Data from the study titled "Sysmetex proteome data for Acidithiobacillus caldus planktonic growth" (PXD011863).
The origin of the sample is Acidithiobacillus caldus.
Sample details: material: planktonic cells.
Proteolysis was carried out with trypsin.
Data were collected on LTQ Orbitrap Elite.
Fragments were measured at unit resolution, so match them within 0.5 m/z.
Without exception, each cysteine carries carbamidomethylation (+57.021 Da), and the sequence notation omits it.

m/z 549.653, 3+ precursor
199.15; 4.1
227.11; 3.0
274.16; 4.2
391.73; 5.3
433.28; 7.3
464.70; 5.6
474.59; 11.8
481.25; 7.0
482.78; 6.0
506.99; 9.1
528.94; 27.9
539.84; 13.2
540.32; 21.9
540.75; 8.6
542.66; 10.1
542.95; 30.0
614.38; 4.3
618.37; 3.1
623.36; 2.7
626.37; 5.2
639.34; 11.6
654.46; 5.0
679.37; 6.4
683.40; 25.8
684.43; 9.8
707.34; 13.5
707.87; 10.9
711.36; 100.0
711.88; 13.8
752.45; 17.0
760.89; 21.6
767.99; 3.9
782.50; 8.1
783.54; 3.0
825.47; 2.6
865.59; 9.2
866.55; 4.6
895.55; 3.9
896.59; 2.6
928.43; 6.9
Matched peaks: 391.73 y7++, 433.28 b9++, 482.78 b10++, 540.32 b6, 614.38 b13-H2O++, 623.36 b13++, 626.37 y5, 639.34 b7, 683.40 y6, 684.43 y6 isotope, 752.45 b8, 782.50 y7, 783.54 y7 isotope, 865.59 b9, 866.55 b9 isotope, 895.55 y8, 896.59 y8 isotope
Match: RGDGPGVILVGSHVRK [0.99]
Modified residues: none | Elemental formula: C71H123N25O20 | Calculated monoisotopic mass: 1645.9376 Da | Bond coverage: 7 of 15 | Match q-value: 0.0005 | Protein match: Hrp-dependent type III effector protein (BAE27_14070, A0A1E7YJK0) | Protein positions: 262-277 | Taxon: Acidithiobacillus caldus | Precursor neutral mass: 1645.937 Da | Residues the ladder does not order: R1-G6, S12-H13, V14-K16